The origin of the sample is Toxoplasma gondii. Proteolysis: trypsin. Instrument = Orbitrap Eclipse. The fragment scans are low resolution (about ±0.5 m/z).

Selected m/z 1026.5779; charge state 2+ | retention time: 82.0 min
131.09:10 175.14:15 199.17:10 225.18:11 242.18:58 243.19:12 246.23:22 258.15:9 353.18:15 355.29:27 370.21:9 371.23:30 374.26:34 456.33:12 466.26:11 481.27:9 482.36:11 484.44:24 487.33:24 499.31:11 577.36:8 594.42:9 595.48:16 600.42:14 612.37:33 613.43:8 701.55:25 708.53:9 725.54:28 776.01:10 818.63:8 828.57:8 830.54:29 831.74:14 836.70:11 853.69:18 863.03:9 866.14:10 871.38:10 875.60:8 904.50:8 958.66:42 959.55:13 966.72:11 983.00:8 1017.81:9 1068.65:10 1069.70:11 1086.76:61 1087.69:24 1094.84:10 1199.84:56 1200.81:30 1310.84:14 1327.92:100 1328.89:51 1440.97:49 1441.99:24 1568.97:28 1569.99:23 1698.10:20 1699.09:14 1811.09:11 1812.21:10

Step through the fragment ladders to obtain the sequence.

The neutral mass of the precursor (m/z 1026.5779, 2+) is 2051.141 Da.

From a start of water plus a proton (19.018), the y ions read from the C-terminal end:
y1 175.14: +156.12 = R
y2 246.23: +71.09 = A
y3 374.26: +128.03 = K/Q
y4 487.33: +113.07 = L/I
y5 600.42: +113.09 = L/I
y6 701.55: +101.13 = T
y7 830.54: +128.99 = E
y8 958.66: +128.12 = K/Q
y9 1086.76: +128.10 = K/Q
y10 1199.84: +113.08 = L/I
y11 1327.92: +128.08 = K/Q
y12 1440.97: +113.05 = L/I
y13 1568.97: +128.00 = K/Q
y14 1698.10: +129.13 = E
y15 1811.09: +112.99 = L/I
Final y -> MH+: 241.06 = possibly K/Q + L/I (order not shown)

b series, reading in from the N-terminus, initial value a proton (1.007):
b2 242.18: +241.17 = possibly K/Q + L/I (order not shown)
b3 355.29: +113.11 = L/I
b4 484.44: +129.15 = E
b5 612.37: +127.93 = K/Q
b6 725.54: +113.17 = L/I
b7 853.69: +128.15 = K/Q
b8 966.72: +113.03 = L/I
b9 1094.84: +128.12 = K/Q

Partial sequence: [241.17 Da]LE(K/Q)L(K/Q)L(K/Q)(K/Q)ETLL(K/Q)AR. Read L as L or I.

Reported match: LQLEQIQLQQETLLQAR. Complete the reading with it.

LQ accounts for the 241.17 gap (calc. 241.143).
Calculated mass 2051.138 Da; observed 2051.141 Da.

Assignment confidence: 0.99
What each peak is: 1327.92 y11, 1086.76 y9, 242.18 b2, 1199.84 y10, 1328.89 y11 13C, 1440.97 y12, 958.66 y8, 374.26 y3, 612.37 b5, 1200.81 y10 13C, 830.54 y7, 1568.97 y13, 725.54 b6, 355.29 b3, 701.55 y6, 484.44 b4, 487.33 y4, 1087.69 y9 13C, 1441.99 y12 13C, 1569.99 y13 13C, 246.23 y2, 1698.10 y14, 853.69 b7, 595.48 b5-NH3, 175.14 y1, 1310.84 y11-NH3, 1699.09 y14 13C, 600.42 y5, 959.55 y8 13C, 456.33 a4, 966.72 b8, 1811.09 y15, 225.18 b2-NH3, 1069.70 y9-NH3, 466.26 b4-H2O, 836.70 b7-NH3, 1068.65 y9-H2O, 1812.21 y15 13C, 1094.84 b9, 594.42 b5-H2O, 1017.81 p-H2O²⁺, 708.53 b6-NH3, 613.43 b5 13C